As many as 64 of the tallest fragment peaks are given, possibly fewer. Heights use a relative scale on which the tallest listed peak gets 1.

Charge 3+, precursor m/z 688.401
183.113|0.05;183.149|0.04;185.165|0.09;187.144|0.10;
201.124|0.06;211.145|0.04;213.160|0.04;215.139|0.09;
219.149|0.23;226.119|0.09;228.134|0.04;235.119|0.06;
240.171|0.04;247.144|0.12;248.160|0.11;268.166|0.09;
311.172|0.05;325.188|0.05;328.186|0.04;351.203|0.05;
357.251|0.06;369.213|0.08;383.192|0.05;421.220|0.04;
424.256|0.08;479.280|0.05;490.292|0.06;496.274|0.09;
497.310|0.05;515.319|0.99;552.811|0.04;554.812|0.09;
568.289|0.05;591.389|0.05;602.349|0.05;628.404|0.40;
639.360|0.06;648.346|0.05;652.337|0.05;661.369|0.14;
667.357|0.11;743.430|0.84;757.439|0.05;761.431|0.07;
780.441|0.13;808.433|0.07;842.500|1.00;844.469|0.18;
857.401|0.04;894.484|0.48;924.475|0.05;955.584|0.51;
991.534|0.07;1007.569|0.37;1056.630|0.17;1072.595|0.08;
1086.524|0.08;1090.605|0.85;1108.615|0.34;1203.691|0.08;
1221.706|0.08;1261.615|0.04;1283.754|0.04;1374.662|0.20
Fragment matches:
183.149 internal-LP-CO
185.165 internal-VL-CO
187.144 internal-LT-CO
201.124 y_4-NH3++
211.145 internal-LP
213.160 internal-VL
215.139 internal-LT
219.149 a_2+
228.134 internal-LN
235.119 internal-PH
247.144 b_2+
248.160 y_2+
268.166 internal-LPG
328.186 internal-LVD
369.213 internal-PGIT
383.192 internal-DLPG
421.220 internal-SPHV
497.310 y_5-H2O+
515.319 y_5+
554.812 b_10++
568.289 b_5+
602.349 b_11-H2O++
628.404 y_6+
639.360 a_6+
667.357 b_6+
743.430 y_7+
780.441 b_7+
842.500 y_8+
894.484 b_8+
955.584 y_9+
1007.569 b_9+
1056.630 y_10+
1090.605 b_10-H2O+
1108.615 b_10+
1203.691 b_11-H2O+
1221.706 b_11+
1283.754 y_12+
Shortlist:
- VFSPHVLNLTLVDLPGITK (99%)
Modified residues: none
Elemental formula: C97H159N23O26
Matched intensity: 81%
Protein match: Dynamin-related protein DNM1 (DNM1, P54861)
Residues: 163-181
Protein's organism: Saccharomyces cerevisiae
Residues whose order the peaks leave open: V1-F2, S3-H5, P15-I17, T18-K19

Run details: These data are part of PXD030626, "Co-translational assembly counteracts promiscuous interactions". Organism: Saccharomyces cerevisiae. The sample: material: affinity pull-down eluate. The proteins had been digested by trypsin. These spectra were measured on Orbitrap Fusion Lumos. Charge deconvolution was applied to those fragments whose charge was readable.